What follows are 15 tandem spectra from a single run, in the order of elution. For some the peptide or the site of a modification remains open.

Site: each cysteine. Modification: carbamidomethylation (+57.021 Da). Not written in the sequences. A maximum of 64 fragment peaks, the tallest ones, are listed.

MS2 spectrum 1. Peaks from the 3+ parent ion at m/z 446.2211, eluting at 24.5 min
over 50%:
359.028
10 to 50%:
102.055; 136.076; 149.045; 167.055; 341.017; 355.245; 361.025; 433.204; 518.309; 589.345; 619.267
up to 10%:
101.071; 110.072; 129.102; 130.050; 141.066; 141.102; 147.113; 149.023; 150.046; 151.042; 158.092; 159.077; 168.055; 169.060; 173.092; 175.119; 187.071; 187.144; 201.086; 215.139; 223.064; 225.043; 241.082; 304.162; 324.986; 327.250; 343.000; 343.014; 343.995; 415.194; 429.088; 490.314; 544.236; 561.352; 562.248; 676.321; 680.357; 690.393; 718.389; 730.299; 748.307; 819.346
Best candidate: RVVYAEGEEER (confidence 0.99)
Monoisotopic mass: 1335.6419 Da; Intensity explained: 38%; Measured neutral mass: 1335.641 Da
Assignments: 518.309 b4+ | 619.267 y5+ | 589.345 b5+ | 136.076 Imm-Y | 102.055 Imm-E | 355.245 b3+ | 433.204 y3+ | 175.119 y1+ | 304.162 y2+ | 561.352 a5+ | 730.299 y6-H2O+ | 748.307 y6+ | 490.314 a4+ | 718.389 b6+ | 327.250 a3+ | 562.248 y4+ | 415.194 y3-H2O+ | 690.393 a6+ | 819.346 y7+ | 544.236 y4-H2O+ | 158.092 y1-NH3+

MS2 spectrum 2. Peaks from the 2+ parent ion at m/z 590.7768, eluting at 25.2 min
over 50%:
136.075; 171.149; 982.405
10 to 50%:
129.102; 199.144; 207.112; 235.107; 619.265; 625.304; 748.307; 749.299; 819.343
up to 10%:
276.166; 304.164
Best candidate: VVYAEGEEER (confidence 0.99)
Monoisotopic mass: 1179.5408 Da; Intensity explained: 91%; Measured neutral mass: 1179.539 Da
Assignments: 982.405 y8+ | 171.149 a2+ | 136.075 Imm-Y | 199.144 b2+ | 619.265 y5+ | 819.343 y7+ | 748.307 y6+ | 207.112 internal YA-CO | 235.107 internal YA | 304.164 y2+

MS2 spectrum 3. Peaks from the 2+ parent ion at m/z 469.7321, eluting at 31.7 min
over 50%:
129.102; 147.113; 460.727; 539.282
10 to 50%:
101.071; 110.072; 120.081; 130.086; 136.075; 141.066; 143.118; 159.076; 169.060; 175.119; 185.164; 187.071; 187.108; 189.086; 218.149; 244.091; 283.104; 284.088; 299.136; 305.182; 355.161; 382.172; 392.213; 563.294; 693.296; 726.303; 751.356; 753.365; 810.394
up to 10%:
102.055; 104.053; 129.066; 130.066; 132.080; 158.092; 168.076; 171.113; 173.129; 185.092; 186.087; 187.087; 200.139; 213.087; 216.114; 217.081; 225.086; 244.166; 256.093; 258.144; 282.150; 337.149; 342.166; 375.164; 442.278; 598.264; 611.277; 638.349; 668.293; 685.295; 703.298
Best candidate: QGDVFSSAK (confidence 0.99)
Monoisotopic mass: 937.4505 Da; Intensity explained: 55%; Measured neutral mass: 937.450 Da
Assignments: 539.282 y5+ | 460.727 prec-H2O++ | 129.102 y1-H2O+ | 147.113 y1+ | 392.213 y4+ | 120.081 Imm-F | 305.182 y3+ | 130.086 y1-NH3+ | 218.149 y2+ | 101.071 a1+ | 159.076 internal SA | 141.066 internal SA-H2O | 169.060 b2-NH3+ | 284.088 b3-NH3+ | 810.394 y8+ | 382.172 b4-H2O+ | 283.104 b3-H2O+ | 186.087 b2+ | 168.076 b2-H2O+ | 200.139 y2-H2O+ | 703.298 b7-H2O+ | 638.349 y6+ | 158.092 a2+

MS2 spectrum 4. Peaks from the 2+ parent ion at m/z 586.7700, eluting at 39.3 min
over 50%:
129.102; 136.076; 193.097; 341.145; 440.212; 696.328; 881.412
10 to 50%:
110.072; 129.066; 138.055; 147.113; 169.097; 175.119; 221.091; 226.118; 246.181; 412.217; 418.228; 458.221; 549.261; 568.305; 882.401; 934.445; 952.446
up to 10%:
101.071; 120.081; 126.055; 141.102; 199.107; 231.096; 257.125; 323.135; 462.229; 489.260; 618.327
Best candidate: GYAGQFSASER (confidence 0.95)
Monoisotopic mass: 1171.5258 Da; Intensity explained: 47%; Measured neutral mass: 1171.525 Da
Assignments: 193.097 a2+ | 136.076 Imm-Y | 881.412 y8+ | 696.328 y6+ | 221.091 b2+ | 175.119 y1+ | 952.446 y9+ | 549.261 y5+ | 129.066 internal AG | 120.081 Imm-F | 257.125 internal AGQ | 462.229 y4+ | 101.071 Imm-Q

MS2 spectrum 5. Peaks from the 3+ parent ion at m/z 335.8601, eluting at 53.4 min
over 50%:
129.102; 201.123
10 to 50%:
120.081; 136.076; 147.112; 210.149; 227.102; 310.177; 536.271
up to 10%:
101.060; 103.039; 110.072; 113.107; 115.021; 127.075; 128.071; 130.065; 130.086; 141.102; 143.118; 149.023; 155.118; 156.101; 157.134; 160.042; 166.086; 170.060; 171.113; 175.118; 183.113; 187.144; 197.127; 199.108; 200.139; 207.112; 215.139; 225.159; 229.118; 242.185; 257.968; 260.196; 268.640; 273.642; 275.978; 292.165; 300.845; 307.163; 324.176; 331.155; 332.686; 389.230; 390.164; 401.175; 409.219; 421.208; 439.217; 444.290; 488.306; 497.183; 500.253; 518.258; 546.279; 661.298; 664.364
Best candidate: DLLKPEYK (confidence 0.99)
Monoisotopic mass: 1004.5542 Da; Intensity explained: 68%; Measured neutral mass: 1004.558 Da
Assignments: 129.102 y1-H2O+ | 201.123 a2+ | 536.271 y4+ | 310.177 y2+ | 136.076 Imm-Y | 147.112 y1+ | 227.102 internal PE | 130.086 y1-NH3+ | 332.686 y5++ | 390.164 internal PEY | 324.176 y5-NH3++ | 421.208 y3-H2O+ | 199.108 internal PE-CO | 242.185 internal LK | 389.230 y6++ | 664.364 y5+ | 229.118 b2+ | 439.217 y3+ | 518.258 y4-H2O+ | 292.165 y2-H2O+ | 268.640 y4++

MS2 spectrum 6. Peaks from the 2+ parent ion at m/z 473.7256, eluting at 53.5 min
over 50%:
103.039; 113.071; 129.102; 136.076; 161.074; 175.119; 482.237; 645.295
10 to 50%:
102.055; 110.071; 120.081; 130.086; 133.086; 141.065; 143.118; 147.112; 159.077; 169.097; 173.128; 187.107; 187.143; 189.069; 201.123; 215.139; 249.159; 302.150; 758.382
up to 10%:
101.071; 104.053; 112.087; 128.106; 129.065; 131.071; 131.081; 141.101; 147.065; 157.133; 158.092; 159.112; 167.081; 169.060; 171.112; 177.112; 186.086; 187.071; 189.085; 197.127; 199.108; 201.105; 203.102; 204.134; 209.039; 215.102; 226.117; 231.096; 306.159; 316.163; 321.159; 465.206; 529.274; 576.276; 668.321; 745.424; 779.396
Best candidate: GMLYGSYR (confidence 0.60); or anything else (confidence 0.40)
Measured neutral mass: 945.437 Da
Assignments: 645.295 y5+ | 136.076 Imm-Y | 482.237 y4+ | 161.074 a2+ | 175.119 y1+ | 189.069 b2+ | 758.382 y6+ | 302.150 b3+ | 465.206 prec-NH3++ | 158.092 y1-NH3+ | 104.053 Imm-M | 112.087 Imm-R-NH3 | 321.159 y2-NH3+

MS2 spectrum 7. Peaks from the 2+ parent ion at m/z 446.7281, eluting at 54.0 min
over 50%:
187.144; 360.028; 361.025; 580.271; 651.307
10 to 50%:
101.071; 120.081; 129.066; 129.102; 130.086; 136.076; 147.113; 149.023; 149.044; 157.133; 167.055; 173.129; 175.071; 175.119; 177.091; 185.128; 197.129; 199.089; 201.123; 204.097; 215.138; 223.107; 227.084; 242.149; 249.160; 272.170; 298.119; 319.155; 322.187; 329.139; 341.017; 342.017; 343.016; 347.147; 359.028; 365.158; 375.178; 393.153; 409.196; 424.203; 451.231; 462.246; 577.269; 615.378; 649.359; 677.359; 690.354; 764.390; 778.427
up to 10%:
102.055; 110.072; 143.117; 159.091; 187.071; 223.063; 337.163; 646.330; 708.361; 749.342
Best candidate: GALAEEFR (confidence 0.90)
Monoisotopic mass: 891.4450 Da; Intensity explained: 26%; Measured neutral mass: 891.442 Da
Assignments: 651.307 y5+ | 580.271 y4+ | 120.081 Imm-F | 175.119 y1+ | 322.187 y2+ | 242.149 b3+ | 764.390 y6+ | 101.071 a2+ | 451.231 y3+ | 129.066 b2+ | 102.055 Imm-E

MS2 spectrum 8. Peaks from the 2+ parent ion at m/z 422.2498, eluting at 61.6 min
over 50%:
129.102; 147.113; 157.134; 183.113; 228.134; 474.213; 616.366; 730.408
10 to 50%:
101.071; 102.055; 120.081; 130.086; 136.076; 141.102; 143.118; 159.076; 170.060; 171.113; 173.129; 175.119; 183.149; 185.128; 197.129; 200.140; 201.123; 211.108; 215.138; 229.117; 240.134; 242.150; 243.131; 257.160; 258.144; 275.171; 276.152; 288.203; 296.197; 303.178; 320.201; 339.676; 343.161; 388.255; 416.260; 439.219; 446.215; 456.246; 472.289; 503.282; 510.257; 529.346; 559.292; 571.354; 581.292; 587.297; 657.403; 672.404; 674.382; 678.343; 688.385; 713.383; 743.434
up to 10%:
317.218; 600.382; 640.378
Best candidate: LNLDIQK (confidence 0.98)
Monoisotopic mass: 842.4862 Da; Intensity explained: 43%; Measured neutral mass: 842.485 Da
Assignments: 129.102 y1-H2O+ | 616.366 y5+ | 228.134 b2+ | 730.408 y6+ | 147.113 y1+ | 258.144 y2-NH3+ | 713.383 y6-NH3+ | 130.086 y1-NH3+ | 503.282 y4+ | 388.255 y3+ | 275.171 y2+ | 211.108 b2-NH3+ | 101.071 Imm-Q | 257.160 y2-H2O+ | 343.161 internal NLD | 200.140 a2+ | 439.219 b4-NH3+ | 456.246 b4+

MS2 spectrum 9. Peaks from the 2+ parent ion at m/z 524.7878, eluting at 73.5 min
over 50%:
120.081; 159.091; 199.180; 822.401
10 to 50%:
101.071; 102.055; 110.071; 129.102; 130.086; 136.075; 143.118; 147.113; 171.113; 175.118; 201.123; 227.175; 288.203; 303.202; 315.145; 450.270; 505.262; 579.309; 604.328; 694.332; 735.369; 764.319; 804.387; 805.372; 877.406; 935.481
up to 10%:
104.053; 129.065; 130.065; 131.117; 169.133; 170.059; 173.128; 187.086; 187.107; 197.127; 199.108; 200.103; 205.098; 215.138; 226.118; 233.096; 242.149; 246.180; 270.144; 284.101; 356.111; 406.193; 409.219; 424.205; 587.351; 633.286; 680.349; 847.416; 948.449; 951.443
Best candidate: ILQDEFGVK (confidence 0.99)
Monoisotopic mass: 1047.5601 Da; Intensity explained: 53%; Measured neutral mass: 1047.561 Da
Assignments: 199.180 a2+ | 120.081 Imm-F | 822.401 y7+ | 129.102 y1-H2O+ | 147.113 y1+ | 805.372 y7-NH3+ | 694.332 y6+ | 935.481 y8+ | 227.175 b2+ | 450.270 y4+ | 101.071 Imm-Q | 804.387 y7-H2O+ | 303.202 y3+ | 579.309 y5+ | 130.086 y1-NH3+ | 102.055 Imm-E | 246.180 y2+ | 242.149 internal LQ | 205.098 internal FG

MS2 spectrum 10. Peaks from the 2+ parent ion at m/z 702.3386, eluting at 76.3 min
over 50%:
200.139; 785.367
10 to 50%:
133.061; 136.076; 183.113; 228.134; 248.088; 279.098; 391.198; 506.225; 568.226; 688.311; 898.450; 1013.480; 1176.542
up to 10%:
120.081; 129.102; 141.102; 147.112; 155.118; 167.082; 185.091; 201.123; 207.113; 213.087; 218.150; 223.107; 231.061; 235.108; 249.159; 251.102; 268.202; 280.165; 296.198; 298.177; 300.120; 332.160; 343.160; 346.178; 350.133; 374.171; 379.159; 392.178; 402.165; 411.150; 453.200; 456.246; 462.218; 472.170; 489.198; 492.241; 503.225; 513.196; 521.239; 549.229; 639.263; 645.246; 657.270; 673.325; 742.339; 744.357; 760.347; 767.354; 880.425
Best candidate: NLYDLPPEEDAK (confidence 0.99)
Monoisotopic mass: 1402.6616 Da; Intensity explained: 74%; Measured neutral mass: 1402.663 Da
Assignments: 785.367 y7+ | 200.139 a2+ | 136.076 Imm-Y | 228.134 b2+ | 1176.542 y10+ | 1013.480 y9+ | 898.450 y8+ | 391.198 b3+ | 688.311 y6+ | 279.098 internal YD | 568.226 internal PPEED | 506.225 b4+ | 767.354 y7-H2O+ | 392.178 internal LYD | 129.102 y1-H2O+ | 251.102 internal YD-CO | 201.123 y2-NH3+ | 489.198 b4-NH3+ | 462.218 y4+ | 639.263 internal PPEEDA | 453.200 internal PPEE | 147.112 y1+ | 218.150 y2+ | 374.171 b3-NH3+

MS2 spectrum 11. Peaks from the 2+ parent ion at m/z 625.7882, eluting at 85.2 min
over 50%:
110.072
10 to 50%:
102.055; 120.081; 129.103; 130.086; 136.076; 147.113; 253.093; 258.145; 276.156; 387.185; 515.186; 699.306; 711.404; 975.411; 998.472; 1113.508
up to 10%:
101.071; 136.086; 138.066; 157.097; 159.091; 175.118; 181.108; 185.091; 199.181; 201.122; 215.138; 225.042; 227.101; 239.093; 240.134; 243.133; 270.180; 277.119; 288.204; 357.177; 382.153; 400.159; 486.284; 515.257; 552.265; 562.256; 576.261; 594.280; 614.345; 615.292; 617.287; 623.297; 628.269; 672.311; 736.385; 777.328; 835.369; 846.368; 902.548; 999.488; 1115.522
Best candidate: HDFDLAFEEK (confidence 0.99)
Monoisotopic mass: 1249.5615 Da; Intensity explained: 71%; Measured neutral mass: 1249.562 Da
Assignments: 110.072 Imm-H | 253.093 b2+ | 120.081 Imm-F | 147.113 y1+ | 258.145 y2-H2O+ | 699.306 b6+ | 129.103 y1-H2O+ | 276.156 y2+ | 1113.508 y9+ | 515.186 b4+ | 998.472 y8+ | 130.086 y1-NH3+ | 102.055 Imm-E | 975.411 b8+ | 387.185 y3-H2O+ | 628.269 b5+ | 552.265 y4+ | 623.297 y5+ | 846.368 b7+ | 736.385 y6+ | 382.153 b3-H2O+ | 277.119 internal FE | 400.159 b3+

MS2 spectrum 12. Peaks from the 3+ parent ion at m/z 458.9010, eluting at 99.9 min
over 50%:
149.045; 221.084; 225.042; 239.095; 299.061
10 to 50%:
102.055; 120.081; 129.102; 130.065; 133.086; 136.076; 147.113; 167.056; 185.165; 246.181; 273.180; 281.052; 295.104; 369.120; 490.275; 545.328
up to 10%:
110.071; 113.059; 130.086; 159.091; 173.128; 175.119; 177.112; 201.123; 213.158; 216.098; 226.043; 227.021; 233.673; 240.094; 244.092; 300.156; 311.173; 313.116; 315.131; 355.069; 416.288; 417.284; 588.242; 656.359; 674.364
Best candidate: NEAWSLEEGIVK (confidence 0.90)
Monoisotopic mass: 1373.6827 Da; Intensity explained: 19%; Measured neutral mass: 1373.681 Da
Assignments: 147.113 y1+ | 102.055 Imm-E | 129.102 y1-H2O+ | 545.328 y5+ | 246.181 y2+ | 674.364 y6+ | 315.131 b3+ | 416.288 y4+ | 244.092 b2+ | 588.242 b5+ | 130.086 y1-NH3+ | 216.098 a2+ | 656.359 y6-H2O+ | 159.091 Imm-W

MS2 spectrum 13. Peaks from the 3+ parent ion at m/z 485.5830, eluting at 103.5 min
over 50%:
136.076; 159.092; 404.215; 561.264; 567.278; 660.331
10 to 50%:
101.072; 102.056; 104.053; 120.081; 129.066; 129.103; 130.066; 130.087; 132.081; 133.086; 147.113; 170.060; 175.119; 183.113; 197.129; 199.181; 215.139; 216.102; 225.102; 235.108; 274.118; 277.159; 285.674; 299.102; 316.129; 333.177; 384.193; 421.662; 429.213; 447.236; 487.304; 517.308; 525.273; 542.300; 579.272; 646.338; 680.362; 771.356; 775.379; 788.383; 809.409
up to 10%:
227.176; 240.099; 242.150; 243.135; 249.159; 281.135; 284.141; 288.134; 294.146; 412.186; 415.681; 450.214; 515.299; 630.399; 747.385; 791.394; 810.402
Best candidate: KISWMEIYAGEK (confidence 0.99)
Monoisotopic mass: 1453.7275 Da; Intensity explained: 41%; Measured neutral mass: 1453.727 Da
Assignments: 567.278 y5+ | 136.076 Imm-Y | 404.215 y4+ | 159.092 Imm-W | 129.103 y1-H2O+ | 333.177 y3+ | 680.362 y6+ | 147.113 y1+ | 102.056 Imm-E | 775.379 b6+ | 809.409 y7+ | 130.087 y1-NH3+ | 104.053 Imm-M | 646.338 b5+ | 487.304 a4+ | 791.394 y7-H2O+ | 747.385 a6+ | 515.299 b4+ | 284.141 y5++

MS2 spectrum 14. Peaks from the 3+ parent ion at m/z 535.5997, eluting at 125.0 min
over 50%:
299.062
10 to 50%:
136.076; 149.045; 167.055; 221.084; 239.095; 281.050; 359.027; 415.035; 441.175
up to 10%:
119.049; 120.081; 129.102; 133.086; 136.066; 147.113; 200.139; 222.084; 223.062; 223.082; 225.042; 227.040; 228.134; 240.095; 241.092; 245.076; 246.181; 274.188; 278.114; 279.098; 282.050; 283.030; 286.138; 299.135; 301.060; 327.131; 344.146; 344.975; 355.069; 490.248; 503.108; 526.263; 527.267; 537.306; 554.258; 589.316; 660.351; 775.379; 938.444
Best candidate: YYNIIYDAVDEVK (confidence 0.99)
Monoisotopic mass: 1603.7770 Da; Intensity explained: 26%; Measured neutral mass: 1603.777 Da
Assignments: 136.076 Imm-Y | 441.175 b3+ | 490.248 y4+ | 554.258 b4+ | 589.316 y5+ | 660.351 y6+ | 938.444 y8+ | 775.379 y7+ | 246.181 y2+ | 327.131 b2+ | 299.135 a2+ | 147.113 y1+ | 129.102 y1-H2O+ | 344.146 internal VDE | 526.263 y9++ | 286.138 internal DAV

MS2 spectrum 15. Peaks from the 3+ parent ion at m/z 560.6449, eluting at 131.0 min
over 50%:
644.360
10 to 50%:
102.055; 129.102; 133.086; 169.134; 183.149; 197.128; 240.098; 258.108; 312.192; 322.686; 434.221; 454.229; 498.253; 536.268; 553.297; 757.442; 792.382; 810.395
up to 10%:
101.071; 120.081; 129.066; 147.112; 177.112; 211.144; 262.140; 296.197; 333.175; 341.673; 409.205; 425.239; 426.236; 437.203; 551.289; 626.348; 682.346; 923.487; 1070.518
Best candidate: QEPVVEQLLPLTADK (confidence 0.99)
Monoisotopic mass: 1678.9142 Da; Intensity explained: 90%; Measured neutral mass: 1678.913 Da
Assignments: 644.360 y6+ | 553.297 b5+ | 810.395 b7+ | 434.221 y4+ | 757.442 y7+ | 454.229 b4+ | 240.098 b2-H2O+ | 258.108 b2+ | 792.382 b7-H2O+ | 498.253 internal PLTAD | 183.149 internal LP-CO | 322.686 y6++ | 102.055 Imm-E | 129.102 y1-H2O+ | 197.128 internal PV | 312.192 internal PLT | 536.268 b5-NH3+ | 169.134 internal PV-CO | 211.144 internal LP | 333.175 y3+ | 682.346 b6+ | 262.140 y2+ | 101.071 a1+ | 425.239 internal EPVV | 437.203 b4-NH3+ | 626.348 y6-H2O+ | 923.487 b8+ | 426.236 a4+ | 147.112 y1+ | 296.197 internal PVV

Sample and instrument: The digest was prepared with trypsin. Acquisition details: instrument Q Exactive HF, fragmentation HCD.